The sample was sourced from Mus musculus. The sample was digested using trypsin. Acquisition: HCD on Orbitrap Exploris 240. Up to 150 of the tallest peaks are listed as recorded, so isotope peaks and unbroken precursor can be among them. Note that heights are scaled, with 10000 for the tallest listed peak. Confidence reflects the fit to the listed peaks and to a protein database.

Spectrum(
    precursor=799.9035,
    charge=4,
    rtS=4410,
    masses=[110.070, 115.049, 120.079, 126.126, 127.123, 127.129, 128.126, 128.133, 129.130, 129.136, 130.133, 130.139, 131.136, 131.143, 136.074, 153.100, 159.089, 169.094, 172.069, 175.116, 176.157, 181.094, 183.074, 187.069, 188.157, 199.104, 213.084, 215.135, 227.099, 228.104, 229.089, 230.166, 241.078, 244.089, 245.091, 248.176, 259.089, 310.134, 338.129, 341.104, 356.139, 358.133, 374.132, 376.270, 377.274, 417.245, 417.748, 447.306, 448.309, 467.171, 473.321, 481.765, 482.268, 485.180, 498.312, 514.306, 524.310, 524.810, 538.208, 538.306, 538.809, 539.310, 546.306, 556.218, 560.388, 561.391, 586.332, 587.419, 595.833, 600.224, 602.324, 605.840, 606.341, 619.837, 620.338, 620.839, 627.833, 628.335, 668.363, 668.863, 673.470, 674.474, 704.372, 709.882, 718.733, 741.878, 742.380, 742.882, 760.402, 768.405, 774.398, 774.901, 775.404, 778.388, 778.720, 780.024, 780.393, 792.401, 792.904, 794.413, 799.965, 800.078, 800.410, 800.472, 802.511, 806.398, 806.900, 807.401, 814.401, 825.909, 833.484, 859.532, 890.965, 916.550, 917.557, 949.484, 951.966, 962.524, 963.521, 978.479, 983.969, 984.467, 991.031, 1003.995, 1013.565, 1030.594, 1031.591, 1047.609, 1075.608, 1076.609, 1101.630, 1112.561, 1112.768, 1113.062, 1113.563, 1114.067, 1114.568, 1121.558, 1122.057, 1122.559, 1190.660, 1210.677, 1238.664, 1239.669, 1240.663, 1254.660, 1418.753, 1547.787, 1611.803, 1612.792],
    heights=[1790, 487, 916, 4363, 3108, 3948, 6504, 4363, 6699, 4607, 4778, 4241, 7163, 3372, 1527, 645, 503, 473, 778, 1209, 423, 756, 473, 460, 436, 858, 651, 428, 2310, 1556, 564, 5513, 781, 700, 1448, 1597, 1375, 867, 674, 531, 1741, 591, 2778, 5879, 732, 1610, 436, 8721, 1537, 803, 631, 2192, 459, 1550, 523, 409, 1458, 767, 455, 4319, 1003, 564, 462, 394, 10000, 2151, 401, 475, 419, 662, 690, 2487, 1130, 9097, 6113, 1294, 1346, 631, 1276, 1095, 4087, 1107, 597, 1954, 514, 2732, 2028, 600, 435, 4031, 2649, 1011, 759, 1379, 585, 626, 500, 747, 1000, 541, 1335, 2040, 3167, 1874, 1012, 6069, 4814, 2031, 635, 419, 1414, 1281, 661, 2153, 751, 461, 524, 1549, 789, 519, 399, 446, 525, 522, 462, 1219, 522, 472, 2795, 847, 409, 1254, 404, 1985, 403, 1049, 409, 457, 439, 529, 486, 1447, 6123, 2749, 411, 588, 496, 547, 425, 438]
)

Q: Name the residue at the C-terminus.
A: Lysine, written K.

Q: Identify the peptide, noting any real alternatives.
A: (tmt)-K(tmt)MDELYPM(ox)EPEEEANGGEILAK(tmt) [high, 99%]

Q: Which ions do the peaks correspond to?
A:
115.049: internal GG
126.126: reporter
127.123: reporter
127.129: reporter
128.126: reporter
128.133: reporter
129.130: reporter
129.136: reporter
130.133: reporter
130.139: reporter
131.136: reporter
131.143: reporter
136.074: imm. Y
172.069: internal NG
187.069: internal GE
199.104: internal EP-CO
227.099: internal EP
229.089: internal NGG
230.166: intact tag
241.078: internal EE-H2O
244.089: internal GGE
245.091: internal PM(ox)
259.089: internal EE
338.129: internal EPE-H2O
356.139: internal EPE
358.133: internal NGGE
374.132: internal PM(ox)E
376.270: y1
377.274: y1 M+1
417.245: b3^2+
417.748: b3^2+ M+1
447.306: y2
448.309: y2 M+1
481.765: b4^2+
482.268: b4^2+ M+1
485.180: internal EPEE
538.306: b5^2+
538.809: b5^2+ M+1
539.310: b5^2+ M+2
556.218: internal PEEEA
560.388: y3
561.391: y3 M+1
587.419: b1
600.224: internal PM(ox)EPE
619.837: b6^2+
620.338: b6^2+ M+1
620.839: b6^2+ M+2
668.363: b7^2+
668.863: b7^2+ M+1
673.470: y4
674.474: y4 M+1
741.878: b8^2+
742.380: b8^2+ M+1
742.882: b8^2+ M+2
802.511: y5
806.398: b9^2+
806.900: b9^2+ M+1
807.401: b9^2+ M+2
833.484: b3
859.532: y6
916.550: y7
917.557: y7 M+1
962.524: b4
963.521: b4 M+1
983.969: b12^2+
984.467: b12^2+ M+1
1013.565: y8-NH3
1030.594: y8
1031.591: y8 M+1
1047.609: a5
1075.608: b5
1076.609: b5 M+1
1101.630: y9
1210.677: a6
1238.664: b6
1239.669: b6 M+1
1240.663: b6 M+2
1418.753: b8-CH4SO
1547.787: b9-CH4SO
1611.803: b9